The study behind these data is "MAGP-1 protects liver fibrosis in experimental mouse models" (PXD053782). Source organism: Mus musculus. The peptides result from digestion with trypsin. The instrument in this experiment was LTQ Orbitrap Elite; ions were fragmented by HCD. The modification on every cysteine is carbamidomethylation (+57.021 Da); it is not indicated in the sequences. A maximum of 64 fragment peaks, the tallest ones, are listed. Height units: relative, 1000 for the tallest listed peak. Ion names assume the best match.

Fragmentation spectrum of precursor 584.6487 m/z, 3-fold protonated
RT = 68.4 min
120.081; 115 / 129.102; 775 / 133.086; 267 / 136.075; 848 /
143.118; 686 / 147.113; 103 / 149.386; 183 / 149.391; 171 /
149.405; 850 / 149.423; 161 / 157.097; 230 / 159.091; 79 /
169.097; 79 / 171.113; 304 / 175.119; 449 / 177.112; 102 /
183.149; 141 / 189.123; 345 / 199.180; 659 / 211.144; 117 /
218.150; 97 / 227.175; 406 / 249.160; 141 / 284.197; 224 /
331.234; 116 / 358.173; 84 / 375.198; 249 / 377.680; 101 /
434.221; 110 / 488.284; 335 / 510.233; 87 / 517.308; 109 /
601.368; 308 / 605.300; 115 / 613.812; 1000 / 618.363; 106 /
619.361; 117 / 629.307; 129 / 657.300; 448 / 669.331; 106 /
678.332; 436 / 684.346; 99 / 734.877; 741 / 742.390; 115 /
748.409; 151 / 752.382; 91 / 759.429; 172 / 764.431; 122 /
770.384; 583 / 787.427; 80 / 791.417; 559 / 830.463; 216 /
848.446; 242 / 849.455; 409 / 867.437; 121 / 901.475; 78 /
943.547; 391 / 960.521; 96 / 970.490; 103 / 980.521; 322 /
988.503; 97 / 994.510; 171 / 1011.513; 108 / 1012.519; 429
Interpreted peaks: 175.119 [y1], 375.198 [y3], 488.284 [y4], 601.368 [y5], 764.431 [y6], 678.332 [y12²⁺], 734.877 [y13²⁺], 791.417 [y14²⁺], 171.113 [b2], 284.197 [b3], 787.427 [b8], 901.475 [b9], 988.503 [b10], 358.173 [y3-NH3], 669.331 [y12-H2O²⁺], 970.490 [b10-H2O], 143.118 [a2], 136.075 [imm. Y]
Peptide call: GLLIEPAANSYLLAER, carrying a sodium ion in place of a proton (+21.982 Da) at an undetermined site, strong
Protein match: Protein-glutamine gamma-glutamyltransferase 2 (Tgm2, P21981)
Position in protein: 564-579
Organism: Mus musculus
Observed mass: 1750.924 Da